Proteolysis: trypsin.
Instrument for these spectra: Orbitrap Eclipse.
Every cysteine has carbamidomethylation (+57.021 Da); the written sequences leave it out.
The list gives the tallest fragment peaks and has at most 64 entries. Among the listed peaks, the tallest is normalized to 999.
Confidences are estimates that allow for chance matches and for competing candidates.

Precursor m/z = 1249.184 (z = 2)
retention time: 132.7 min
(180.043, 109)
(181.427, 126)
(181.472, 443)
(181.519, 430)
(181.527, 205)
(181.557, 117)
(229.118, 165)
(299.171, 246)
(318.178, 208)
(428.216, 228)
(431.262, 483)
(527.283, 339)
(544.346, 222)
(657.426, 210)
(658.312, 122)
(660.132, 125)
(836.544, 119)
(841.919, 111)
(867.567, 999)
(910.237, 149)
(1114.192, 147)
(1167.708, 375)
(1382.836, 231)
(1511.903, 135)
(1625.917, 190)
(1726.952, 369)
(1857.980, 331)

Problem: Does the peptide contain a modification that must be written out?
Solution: Modifications to report: none.

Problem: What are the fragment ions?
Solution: 318.178 = y_3+, 431.262 = y_4+, 544.346 = y_5+, 657.426 = y_6+, 867.567 = y_8+, 1167.708 = y_11+, 1625.917 = y_15+, 1726.952 = y_16+, 229.118 = b_2+, 527.283 = b_5+, 299.171 = LNA internal, 428.216 = ELNA internal

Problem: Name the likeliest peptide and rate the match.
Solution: VELNALMTDETISNVPILILGNK
Probability correct: 99%

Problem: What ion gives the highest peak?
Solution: The ion y_8+ accounts for m/z 867.567: the last 8 residues (PILILGNK), charge 1+.